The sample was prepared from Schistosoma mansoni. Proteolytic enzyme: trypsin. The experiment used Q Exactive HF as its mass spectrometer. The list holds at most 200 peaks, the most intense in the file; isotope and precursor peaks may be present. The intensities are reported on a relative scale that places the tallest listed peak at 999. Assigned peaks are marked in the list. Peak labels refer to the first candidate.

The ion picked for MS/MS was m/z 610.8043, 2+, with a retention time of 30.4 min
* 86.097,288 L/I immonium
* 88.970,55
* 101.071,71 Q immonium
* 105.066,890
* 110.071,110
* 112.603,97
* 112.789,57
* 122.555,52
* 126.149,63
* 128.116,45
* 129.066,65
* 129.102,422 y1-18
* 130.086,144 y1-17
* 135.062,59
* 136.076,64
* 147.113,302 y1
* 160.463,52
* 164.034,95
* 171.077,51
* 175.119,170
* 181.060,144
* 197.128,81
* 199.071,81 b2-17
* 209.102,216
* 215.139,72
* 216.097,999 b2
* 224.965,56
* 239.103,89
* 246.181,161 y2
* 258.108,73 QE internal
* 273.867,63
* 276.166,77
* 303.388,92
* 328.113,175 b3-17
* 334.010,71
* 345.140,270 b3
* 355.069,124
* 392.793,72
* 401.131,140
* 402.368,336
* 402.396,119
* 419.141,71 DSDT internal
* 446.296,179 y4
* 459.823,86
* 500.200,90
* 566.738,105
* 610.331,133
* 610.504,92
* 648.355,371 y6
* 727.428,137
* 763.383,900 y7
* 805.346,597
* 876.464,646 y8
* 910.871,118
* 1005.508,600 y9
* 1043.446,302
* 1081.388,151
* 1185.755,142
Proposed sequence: SQEIDSDTVVK
Estimated probability: 99%
Modified residues: none; Calculated monoisotopic mass: 1219.5932 Da; Share of listed intensity explained: 51%; Cleavages seen: 7 of 10; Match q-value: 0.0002; Protein match: DNAj homolog subfamily A member, putative (A0A3Q0KJE9); Location: 436-446; Species: Schistosoma mansoni